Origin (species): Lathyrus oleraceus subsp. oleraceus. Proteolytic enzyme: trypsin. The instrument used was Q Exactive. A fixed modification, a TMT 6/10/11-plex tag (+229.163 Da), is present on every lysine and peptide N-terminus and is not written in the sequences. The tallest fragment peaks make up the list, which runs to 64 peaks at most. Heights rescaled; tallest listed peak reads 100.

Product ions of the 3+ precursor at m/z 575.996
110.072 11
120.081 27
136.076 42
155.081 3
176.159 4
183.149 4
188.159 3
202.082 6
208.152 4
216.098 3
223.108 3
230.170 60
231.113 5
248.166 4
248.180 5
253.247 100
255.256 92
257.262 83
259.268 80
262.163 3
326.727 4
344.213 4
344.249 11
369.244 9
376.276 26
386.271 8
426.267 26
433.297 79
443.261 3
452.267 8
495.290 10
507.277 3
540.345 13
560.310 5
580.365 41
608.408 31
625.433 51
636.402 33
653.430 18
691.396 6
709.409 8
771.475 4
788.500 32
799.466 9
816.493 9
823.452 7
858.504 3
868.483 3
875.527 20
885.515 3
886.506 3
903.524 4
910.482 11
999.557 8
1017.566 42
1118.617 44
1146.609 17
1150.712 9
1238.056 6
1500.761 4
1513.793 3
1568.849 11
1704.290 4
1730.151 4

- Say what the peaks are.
  376.276  y1 +K
433.297  y2 +G
580.365  y3 +F
709.409  y4 +E
823.452  y5 +N
910.482  y6 +S
386.271  b1 +R
540.345  b3 +GP
653.430  b4 +I
816.493  b5 +Y
903.524  b6 +S
452.267  b6++
1017.566  b7 +N
1146.609  b8 +E
691.396  y4-H2O
426.267  b2-NH3
262.163  b3-NH3++
636.402  b4-NH3
799.466  b5-NH3
885.515  b6-H2O
886.506  b6-NH3
443.261  b6-H2O++
999.557  b7-H2O
625.433  a4
788.500  a5
875.527  a6
1118.617  a8
120.081  imm F
136.076  imm Y
230.170  cleaved tag

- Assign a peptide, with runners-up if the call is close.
  - RGPIYSNEFGK - 99%

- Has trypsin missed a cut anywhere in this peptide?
  1, after R1.

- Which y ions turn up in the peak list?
  y1, y2, y3, y4, y5 and y6.

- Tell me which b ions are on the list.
  b1, b3, b4, b5, b6, b7 and b8.

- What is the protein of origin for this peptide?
  Vicilin (P13918, Pisum sativum), residues 259 to 269 (other genes whose proteins hold it: 4).